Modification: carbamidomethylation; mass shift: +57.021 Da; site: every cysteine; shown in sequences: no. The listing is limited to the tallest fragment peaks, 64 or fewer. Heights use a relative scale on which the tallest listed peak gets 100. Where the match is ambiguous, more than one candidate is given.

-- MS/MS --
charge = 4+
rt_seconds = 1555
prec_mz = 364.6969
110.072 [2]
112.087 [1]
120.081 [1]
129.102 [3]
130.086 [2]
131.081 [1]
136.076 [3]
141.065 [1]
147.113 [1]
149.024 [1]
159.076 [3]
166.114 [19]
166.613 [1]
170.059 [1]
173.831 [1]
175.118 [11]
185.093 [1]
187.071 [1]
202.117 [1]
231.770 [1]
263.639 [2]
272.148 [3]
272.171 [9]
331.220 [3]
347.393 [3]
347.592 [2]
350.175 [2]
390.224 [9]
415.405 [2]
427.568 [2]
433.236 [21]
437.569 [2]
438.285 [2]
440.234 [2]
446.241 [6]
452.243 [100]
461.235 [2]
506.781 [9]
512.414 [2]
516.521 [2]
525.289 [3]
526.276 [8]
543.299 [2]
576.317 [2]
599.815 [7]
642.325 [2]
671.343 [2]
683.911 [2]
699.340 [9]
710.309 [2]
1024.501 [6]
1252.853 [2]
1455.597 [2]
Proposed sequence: TGERPSTALPDRR - 98%
Chemical formula: C59H102N22O21
Error: -0.3 ppm
Explained intensity: 71%
Backbone bonds with an ion: 8 of 12
Fragment annotation:
imm. R-NH3	112.087
a2	131.081
b2-H2O	141.065
b2	159.076
y2++	166.114
y2++ isotope	166.613
y1	175.118
int PS	185.093
int GE	187.071
y4-NH3++	263.639
y2	331.220
y10+++	390.224
y11+++	433.236
y3	446.241
y12+++	452.243
y9++	506.781
y4-H2O	525.289
y4-NH3	526.276
y4	543.299
y10-NH3++	576.317

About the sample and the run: Organism of origin: Homo sapiens. Digestion enzyme: trypsin. Precursors were fragmented using HCD.